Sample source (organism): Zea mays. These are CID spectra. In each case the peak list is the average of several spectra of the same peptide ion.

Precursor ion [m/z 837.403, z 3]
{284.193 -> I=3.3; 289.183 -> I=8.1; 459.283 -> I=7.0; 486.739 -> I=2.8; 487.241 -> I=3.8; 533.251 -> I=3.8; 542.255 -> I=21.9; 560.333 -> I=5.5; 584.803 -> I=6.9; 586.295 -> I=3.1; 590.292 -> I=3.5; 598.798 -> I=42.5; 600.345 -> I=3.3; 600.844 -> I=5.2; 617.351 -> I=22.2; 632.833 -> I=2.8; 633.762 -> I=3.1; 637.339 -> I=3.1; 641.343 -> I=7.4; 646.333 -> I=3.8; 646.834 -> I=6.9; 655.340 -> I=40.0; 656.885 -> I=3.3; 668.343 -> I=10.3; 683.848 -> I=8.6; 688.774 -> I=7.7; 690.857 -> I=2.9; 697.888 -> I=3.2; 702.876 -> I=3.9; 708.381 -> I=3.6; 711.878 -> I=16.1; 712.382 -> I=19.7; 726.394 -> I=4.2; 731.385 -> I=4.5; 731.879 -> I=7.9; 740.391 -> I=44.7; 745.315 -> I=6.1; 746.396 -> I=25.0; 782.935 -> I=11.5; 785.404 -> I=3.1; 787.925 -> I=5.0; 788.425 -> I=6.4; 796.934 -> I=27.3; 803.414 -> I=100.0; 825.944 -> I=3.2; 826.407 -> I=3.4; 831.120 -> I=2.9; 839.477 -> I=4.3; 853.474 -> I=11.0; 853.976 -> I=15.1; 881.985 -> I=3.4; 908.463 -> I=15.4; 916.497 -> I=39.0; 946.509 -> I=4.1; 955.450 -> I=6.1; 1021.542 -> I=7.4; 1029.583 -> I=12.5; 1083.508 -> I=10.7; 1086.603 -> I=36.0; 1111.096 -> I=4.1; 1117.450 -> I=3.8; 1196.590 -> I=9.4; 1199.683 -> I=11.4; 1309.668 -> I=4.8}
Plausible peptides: {"MVHN[Deamidated]GIEYGDMQLIAEAYDVLK": "90%"}
Modifications: deamidation on N4; Molecular formula: C111H172N26O36S2; Calculated monoisotopic mass: 2509.1869 Da; Intensity explained: 6%; Residues the ladder does not order: M1-D10, M11-Q12, A15-E16, Y18-K22
Assigned peaks:
{284.193 -> I=3.3 <unassigned>; 289.183 -> I=8.1 <unassigned>; 459.283 -> I=7.0 <unassigned>; 486.739 -> I=2.8 <unassigned>; 487.241 -> I=3.8 <unassigned>; 533.251 -> I=3.8 <unassigned>; 542.255 -> I=21.9 <unassigned>; 560.333 -> I=5.5 <unassigned>; 584.803 -> I=6.9 <unassigned>; 586.295 -> I=3.1 <unassigned>; 590.292 -> I=3.5 <unassigned>; 598.798 -> I=42.5 <unassigned>; 600.345 -> I=3.3 <unassigned>; 600.844 -> I=5.2 <unassigned>; 617.351 -> I=22.2 <unassigned>; 632.833 -> I=2.8 <unassigned>; 633.762 -> I=3.1 <unassigned>; 637.339 -> I=3.1 <y5>; 641.343 -> I=7.4 <unassigned>; 646.333 -> I=3.8 <unassigned>; 646.834 -> I=6.9 <unassigned>; 655.340 -> I=40.0 <unassigned>; 656.885 -> I=3.3 <unassigned>; 668.343 -> I=10.3 <unassigned>; 683.848 -> I=8.6 <unassigned>; 688.774 -> I=7.7 <b12++>; 690.857 -> I=2.9 <unassigned>; 697.888 -> I=3.2 <unassigned>; 702.876 -> I=3.9 <unassigned>; 708.381 -> I=3.6 <y6>; 711.878 -> I=16.1 <unassigned>; 712.382 -> I=19.7 <unassigned>; 726.394 -> I=4.2 <unassigned>; 731.385 -> I=4.5 <unassigned>; 731.879 -> I=7.9 <unassigned>; 740.391 -> I=44.7 <unassigned>; 745.315 -> I=6.1 <b13++>; 746.396 -> I=25.0 <unassigned>; 782.935 -> I=11.5 <unassigned>; 785.404 -> I=3.1 <unassigned>; 787.925 -> I=5.0 <unassigned>; 788.425 -> I=6.4 <unassigned>; 796.934 -> I=27.3 <unassigned>; 803.414 -> I=100.0 <unassigned>; 825.944 -> I=3.2 <unassigned>; 826.407 -> I=3.4 <unassigned>; 831.120 -> I=2.9 <unassigned>; 839.477 -> I=4.3 <unassigned>; 853.474 -> I=11.0 <unassigned>; 853.976 -> I=15.1 <unassigned>; 881.985 -> I=3.4 <unassigned>; 908.463 -> I=15.4 <y8>; 916.497 -> I=39.0 <unassigned>; 946.509 -> I=4.1 <unassigned>; 955.450 -> I=6.1 <unassigned>; 1021.542 -> I=7.4 <y9>; 1029.583 -> I=12.5 <unassigned>; 1083.508 -> I=10.7 <unassigned>; 1086.603 -> I=36.0 <unassigned>; 1111.096 -> I=4.1 <unassigned>; 1117.450 -> I=3.8 <b10>; 1196.590 -> I=9.4 <unassigned>; 1199.683 -> I=11.4 <unassigned>; 1309.668 -> I=4.8 <unassigned>}